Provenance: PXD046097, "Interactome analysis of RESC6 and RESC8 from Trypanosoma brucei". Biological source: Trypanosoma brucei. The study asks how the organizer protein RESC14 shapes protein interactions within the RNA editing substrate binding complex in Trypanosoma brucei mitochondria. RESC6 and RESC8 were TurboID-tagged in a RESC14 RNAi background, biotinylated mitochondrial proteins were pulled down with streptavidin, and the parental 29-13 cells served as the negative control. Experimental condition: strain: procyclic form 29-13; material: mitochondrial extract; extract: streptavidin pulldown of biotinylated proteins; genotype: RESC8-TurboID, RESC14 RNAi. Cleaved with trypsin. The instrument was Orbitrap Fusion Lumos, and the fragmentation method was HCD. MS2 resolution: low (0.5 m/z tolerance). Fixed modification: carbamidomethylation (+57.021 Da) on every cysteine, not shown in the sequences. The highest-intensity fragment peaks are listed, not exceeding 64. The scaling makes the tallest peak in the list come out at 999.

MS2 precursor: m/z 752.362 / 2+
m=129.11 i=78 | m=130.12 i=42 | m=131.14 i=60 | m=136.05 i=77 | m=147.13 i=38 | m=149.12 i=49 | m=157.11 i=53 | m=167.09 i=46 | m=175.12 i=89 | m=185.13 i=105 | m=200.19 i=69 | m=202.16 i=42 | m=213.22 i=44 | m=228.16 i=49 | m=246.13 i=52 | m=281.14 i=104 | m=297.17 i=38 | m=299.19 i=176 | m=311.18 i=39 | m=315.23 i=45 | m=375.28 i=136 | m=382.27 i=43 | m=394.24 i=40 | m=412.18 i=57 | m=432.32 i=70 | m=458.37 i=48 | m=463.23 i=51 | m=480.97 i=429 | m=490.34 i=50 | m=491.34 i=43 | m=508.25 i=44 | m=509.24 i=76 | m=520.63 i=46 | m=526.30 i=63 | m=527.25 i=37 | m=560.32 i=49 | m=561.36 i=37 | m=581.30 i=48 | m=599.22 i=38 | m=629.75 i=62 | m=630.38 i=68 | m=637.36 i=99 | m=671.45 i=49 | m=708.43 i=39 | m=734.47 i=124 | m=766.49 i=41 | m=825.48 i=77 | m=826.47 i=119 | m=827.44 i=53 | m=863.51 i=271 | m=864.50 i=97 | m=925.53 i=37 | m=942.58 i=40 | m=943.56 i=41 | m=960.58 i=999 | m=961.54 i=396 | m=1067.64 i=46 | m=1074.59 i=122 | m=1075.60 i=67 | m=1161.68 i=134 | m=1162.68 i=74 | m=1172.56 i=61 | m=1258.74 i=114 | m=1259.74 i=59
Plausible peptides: {"SGTPSNPPEFDSLR": "99%"}
Modified residues: none | Bond coverage: 10 of 13 | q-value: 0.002 | Measured neutral mass: 1502.709 Da | Order not fixed by the main ion series: S1-T3, S12-L13
Assignments: 960.58 [y8], 480.97 [y8^2], 961.54 [y8 13C], 863.51 [y7], 375.28 [y3], 1161.68 [y10], 1074.59 [y9], 1258.74 [y11], 637.36 [y5], 864.50 [y7 13C], 175.12 [y1], 1162.68 [y10 13C], 432.32 [y7^2], 1075.60 [y9 13C], 526.30 [b6-H2O], 1259.74 [y11 13C], 412.18 [b5-H2O], 157.11 [y1-H2O], 246.13 [b3], 490.34 [y4], 228.16 [b3-H2O], 581.30 [y10^2], 315.23 [a4], 943.56 [y8-NH3], 766.49 [y6], 942.58 [y8-H2O]